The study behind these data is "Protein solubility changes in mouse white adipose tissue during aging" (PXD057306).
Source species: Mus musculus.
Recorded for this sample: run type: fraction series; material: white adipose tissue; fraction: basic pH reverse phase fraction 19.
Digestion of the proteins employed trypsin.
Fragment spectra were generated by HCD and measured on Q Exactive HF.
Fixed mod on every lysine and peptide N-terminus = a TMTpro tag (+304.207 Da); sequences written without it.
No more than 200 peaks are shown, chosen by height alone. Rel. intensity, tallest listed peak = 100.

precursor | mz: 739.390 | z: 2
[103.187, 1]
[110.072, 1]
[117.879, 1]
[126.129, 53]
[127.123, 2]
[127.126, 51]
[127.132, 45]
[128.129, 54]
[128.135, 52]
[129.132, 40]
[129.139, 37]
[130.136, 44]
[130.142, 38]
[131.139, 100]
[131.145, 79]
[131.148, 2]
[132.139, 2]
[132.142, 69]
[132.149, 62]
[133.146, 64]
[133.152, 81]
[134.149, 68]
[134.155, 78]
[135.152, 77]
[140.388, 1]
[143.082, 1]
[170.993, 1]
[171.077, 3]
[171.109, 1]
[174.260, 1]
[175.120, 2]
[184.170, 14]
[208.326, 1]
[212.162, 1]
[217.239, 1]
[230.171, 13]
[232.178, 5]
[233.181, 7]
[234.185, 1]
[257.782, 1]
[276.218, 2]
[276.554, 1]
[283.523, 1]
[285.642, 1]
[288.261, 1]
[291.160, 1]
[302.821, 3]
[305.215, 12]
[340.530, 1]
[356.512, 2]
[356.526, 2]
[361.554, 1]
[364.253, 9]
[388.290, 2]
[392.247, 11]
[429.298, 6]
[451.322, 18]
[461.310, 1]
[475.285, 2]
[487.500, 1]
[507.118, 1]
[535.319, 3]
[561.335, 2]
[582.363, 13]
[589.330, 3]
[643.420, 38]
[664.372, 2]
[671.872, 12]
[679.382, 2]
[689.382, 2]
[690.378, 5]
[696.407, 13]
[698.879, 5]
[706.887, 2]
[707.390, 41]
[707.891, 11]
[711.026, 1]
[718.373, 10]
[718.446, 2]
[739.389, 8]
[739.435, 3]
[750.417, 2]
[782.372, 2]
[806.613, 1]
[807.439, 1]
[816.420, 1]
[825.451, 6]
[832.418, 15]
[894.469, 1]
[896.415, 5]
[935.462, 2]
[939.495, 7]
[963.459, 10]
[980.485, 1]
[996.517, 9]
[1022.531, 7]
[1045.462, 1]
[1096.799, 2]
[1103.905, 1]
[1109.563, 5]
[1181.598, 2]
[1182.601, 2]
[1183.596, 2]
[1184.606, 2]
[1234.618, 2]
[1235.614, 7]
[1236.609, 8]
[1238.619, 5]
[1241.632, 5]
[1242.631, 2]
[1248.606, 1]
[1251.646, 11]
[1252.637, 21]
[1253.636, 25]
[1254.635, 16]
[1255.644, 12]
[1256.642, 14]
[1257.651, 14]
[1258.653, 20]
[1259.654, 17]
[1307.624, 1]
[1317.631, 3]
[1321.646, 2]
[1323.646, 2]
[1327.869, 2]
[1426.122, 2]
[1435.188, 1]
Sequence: SM(+15.99)NENMK
Est. probability: 99%
Theoretical neutral mass: 1476.7562 Da; Explained intensity: 77%; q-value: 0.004; Protein match: Plasminogen receptor (KT) (Plgrkt, Q9D3P8); Measured neutral mass: 1476.765 Da
Peak identities: y1 = 451.322, y2 = 582.363, y3 = 696.407, y4 = 825.451, y5 = 939.495, b1 = 392.247, b4 = 782.372, b5 = 896.415, y3-NH3 = 679.382, y4-H2O = 807.439, y6-CH4SO = 1022.531, b2-CH4SO = 475.285, b3-CH4SO = 589.330, b4-CH4SO = 718.373, b5-CH4SO = 832.418, b6-CH4SO = 963.459, a1 = 364.253, p-CH4SO++ = 707.390, p++ = 739.389, tag ion = 305.215, reporter = 126.129, reporter = 127.123, reporter = 127.126, reporter = 127.132, reporter = 128.129, reporter = 128.135, reporter = 129.132, reporter = 129.139, reporter = 130.136, reporter = 130.142, reporter = 131.139, reporter = 131.145, reporter = 131.148, reporter = 132.139, reporter = 132.142, reporter = 132.149, reporter = 133.146, reporter = 133.152, reporter = 134.149, reporter = 134.155, reporter = 135.152, p-CH4SO++ 13C = 707.891